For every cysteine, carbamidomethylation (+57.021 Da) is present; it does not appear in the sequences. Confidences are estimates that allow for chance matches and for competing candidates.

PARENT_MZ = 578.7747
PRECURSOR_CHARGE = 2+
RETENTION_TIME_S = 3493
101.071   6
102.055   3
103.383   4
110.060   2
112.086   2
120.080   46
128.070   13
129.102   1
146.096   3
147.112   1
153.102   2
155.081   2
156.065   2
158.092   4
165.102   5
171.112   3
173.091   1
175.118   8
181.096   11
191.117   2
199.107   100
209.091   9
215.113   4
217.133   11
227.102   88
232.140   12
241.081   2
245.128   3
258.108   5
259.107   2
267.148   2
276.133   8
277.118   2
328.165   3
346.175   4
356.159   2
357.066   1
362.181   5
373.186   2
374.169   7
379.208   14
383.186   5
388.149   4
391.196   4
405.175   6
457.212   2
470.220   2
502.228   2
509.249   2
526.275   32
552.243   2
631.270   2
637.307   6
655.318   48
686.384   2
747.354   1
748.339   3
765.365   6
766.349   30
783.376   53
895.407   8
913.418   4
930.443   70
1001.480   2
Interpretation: [Delta:H(2)C(2)]-EAFQEFFGR, probability 90%
Theoretical neutral mass: 1155.5349 Da | Precursor error: -0.1 ppm | Matched intensity: 89% | Order not shown by the fragments: none
Peak identities:
101.07 → imm Q
102.06 → imm E
112.09 → imm R-NH3
120.08 → imm F
128.07 → a1
156.07 → b1
158.09 → y1-NH3
175.12 → y1
199.11 → a2
209.09 → b2-H2O
215.11 → y2-NH3
227.10 → b2
232.14 → y2
258.11 → int QE
259.11 → int EF-H2O
276.13 → int FQ
277.12 → int EF
328.17 → y5++
346.18 → a3
356.16 → b3-H2O
362.18 → y3-NH3
374.17 → b3
379.21 → y3
383.19 → y6-H2O++
405.18 → int FQE
457.21 → y7-NH3++
502.23 → b4
509.25 → y4-NH3
526.28 → y4
552.24 → int FQEF
631.27 → b5
637.31 → y5-H2O
655.32 → y5
765.37 → y6-H2O
766.35 → y6-NH3
783.38 → y6
913.42 → y7-NH3
930.44 → y7
1001.48 → y8

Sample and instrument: The sample analysed here came from Mus musculus. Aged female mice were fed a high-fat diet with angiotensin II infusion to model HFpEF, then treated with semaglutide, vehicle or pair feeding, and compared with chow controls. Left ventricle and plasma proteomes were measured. Sample details: material: blood plasma. The peptides come from proteins digested with trypsin. Fragmentation: HCD.